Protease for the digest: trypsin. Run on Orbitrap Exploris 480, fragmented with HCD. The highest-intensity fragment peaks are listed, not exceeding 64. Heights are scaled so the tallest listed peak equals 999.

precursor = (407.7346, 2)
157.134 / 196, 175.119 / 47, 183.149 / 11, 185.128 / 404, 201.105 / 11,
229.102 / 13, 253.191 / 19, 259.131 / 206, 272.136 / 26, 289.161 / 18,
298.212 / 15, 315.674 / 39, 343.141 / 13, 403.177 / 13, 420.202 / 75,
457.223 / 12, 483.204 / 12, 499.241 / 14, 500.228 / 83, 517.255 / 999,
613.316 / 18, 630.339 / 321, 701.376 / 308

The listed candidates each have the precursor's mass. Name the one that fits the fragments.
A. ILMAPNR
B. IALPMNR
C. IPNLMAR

B

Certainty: 0.99
Interpreted peaks: 157.134 (a2); 175.119 (y1); 185.128 (b2); 201.105 (int PM-CO); 229.102 (int PM); 259.131 (y4++); 272.136 (y2-NH3); 289.161 (y2); 298.212 (b3); 315.674 (y5++); 343.141 (int PMN); 403.177 (y3-NH3); 420.202 (y3); 500.228 (y4-NH3); 517.255 (y4); 613.316 (y5-NH3); 630.339 (y5); 701.376 (y6)